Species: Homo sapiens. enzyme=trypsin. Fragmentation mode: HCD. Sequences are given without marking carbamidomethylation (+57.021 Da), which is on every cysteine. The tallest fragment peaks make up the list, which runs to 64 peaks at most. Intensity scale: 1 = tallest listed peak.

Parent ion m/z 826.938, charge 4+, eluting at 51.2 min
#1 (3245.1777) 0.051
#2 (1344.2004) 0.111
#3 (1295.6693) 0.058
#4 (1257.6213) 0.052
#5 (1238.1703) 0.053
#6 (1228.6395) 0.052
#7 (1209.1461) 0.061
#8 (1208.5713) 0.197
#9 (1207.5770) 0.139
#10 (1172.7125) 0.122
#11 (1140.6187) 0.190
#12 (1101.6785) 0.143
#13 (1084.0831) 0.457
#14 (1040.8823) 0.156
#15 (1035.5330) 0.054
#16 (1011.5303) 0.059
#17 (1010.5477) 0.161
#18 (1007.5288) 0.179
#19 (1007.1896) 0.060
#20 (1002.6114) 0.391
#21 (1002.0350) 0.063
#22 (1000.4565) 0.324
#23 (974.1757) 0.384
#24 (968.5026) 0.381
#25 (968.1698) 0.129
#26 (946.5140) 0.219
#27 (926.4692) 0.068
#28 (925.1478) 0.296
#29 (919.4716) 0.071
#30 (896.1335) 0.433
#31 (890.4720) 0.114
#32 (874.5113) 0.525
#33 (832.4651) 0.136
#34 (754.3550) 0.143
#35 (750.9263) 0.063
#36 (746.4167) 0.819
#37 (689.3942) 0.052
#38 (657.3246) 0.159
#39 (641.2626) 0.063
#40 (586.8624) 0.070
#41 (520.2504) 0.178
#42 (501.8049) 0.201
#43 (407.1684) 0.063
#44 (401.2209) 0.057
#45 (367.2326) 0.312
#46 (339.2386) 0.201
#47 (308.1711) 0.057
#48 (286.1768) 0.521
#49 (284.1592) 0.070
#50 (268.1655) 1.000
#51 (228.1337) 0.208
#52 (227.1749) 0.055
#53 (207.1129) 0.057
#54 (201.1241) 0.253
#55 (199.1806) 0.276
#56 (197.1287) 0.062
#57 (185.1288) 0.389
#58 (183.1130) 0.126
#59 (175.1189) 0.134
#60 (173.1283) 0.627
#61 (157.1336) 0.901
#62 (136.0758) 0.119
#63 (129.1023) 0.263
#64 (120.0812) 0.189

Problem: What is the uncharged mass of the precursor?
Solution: 3303.723 Da, i.e. (m/z − 1.00728) × 4.

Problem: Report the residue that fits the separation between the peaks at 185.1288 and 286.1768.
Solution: For a gap of 101.0480, the match is threonine (T), with residue mass 101.0477.

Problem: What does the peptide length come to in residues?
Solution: 31 residues in total.

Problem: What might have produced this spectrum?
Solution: AITVFSPDGHLFQVEYAQEAVKKGSTAVGVR
Match probability: 99%

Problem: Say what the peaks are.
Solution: 175.12 = y1; 689.39 = y7; 746.42 = y8; 874.51 = y9; 1002.61 = y10; 501.80 = y10^2+; 1101.68 = y11; 1172.71 = y12; 586.86 = y12^2+; 750.93 = y15^2+; 832.47 = y16^2+; 946.51 = y18^2+; 1010.55 = y19^2+; 1084.08 = y20^2+; 1140.62 = y21^2+; 1209.15 = y22^2+; 896.13 = y25^3+; 925.15 = y26^3+; 974.18 = y27^3+; 1007.19 = y28^3+; 1040.88 = y29^3+; 185.13 = b2; 286.18 = b3; 1002.04 = y19-NH3^2+; 1228.64 = y23-H2O^2+; 268.17 = b3-H2O; 367.23 = b4-H2O; 157.13 = a2; 173.13 = internal TV-CO; 183.11 = internal TV-H2O; 201.12 = internal TV; 228.13 = internal QV; 308.17 = internal GHL; 407.17 = internal PDGH; 520.25 = internal PDGHL; 120.08 = imm F; 136.08 = imm Y; 1007.53 = y28^3+ isotope